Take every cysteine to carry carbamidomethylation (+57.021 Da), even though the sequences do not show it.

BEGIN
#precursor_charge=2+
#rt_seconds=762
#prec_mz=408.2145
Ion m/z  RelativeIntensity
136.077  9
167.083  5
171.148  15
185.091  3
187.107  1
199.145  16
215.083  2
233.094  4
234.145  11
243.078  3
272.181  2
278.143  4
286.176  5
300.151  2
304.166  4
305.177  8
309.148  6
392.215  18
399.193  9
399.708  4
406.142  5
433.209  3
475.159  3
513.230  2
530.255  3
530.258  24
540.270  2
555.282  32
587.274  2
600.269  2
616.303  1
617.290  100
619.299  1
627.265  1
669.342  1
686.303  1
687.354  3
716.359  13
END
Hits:
1) VVSPEER: 0.99
PTMs: none | Formula: C34H58N10O13 | Calculated monoisotopic mass: 814.4185 Da | Mass error: -4.9 ppm | Matched intensity: 62% | Backbone bonds with an ion: 5 of 6 | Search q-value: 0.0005 | Precursor neutral mass: 814.414 Da | Stretches of unproven order: E6-R7
Interpreted peaks: 304.166: y2, 433.209: y3, 530.258: y4, 617.290: y5, 309.148: y5++, 716.359: y6, 199.145: b2, 286.176: b3, 513.230: y4-NH3, 600.269: y5-NH3, 171.148: a2, 399.708: prec-NH3++, 167.083: int. SP-H2O, 185.091: int. SP, 187.107: int. VS

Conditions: Cleavage enzyme: trypsin.